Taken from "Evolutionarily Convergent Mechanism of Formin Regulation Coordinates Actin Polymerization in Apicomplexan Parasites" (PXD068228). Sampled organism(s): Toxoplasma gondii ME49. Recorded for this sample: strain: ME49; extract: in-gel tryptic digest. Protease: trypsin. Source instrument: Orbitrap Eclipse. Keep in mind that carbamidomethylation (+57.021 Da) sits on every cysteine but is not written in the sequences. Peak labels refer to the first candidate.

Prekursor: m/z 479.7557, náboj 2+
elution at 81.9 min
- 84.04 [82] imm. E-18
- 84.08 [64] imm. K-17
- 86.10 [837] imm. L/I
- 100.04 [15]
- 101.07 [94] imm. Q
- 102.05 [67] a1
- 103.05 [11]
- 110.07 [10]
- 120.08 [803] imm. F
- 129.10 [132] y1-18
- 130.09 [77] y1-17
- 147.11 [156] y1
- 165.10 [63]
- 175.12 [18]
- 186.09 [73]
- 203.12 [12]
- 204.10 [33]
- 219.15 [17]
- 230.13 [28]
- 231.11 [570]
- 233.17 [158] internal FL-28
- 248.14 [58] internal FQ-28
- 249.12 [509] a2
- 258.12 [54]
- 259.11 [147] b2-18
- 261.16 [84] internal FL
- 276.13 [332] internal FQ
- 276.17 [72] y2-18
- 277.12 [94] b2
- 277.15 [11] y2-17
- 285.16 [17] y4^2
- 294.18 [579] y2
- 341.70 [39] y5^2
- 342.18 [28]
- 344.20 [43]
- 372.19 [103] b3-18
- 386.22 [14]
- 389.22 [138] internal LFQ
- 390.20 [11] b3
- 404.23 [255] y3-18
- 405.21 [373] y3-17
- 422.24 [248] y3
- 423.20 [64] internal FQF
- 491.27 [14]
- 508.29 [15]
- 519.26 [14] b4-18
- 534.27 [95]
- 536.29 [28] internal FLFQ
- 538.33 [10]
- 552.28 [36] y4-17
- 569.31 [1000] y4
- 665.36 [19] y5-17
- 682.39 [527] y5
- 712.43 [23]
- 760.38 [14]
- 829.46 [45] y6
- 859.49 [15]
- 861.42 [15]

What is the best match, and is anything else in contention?
EFLFQFK
How sure: confident
Lower-ranked matches: n/a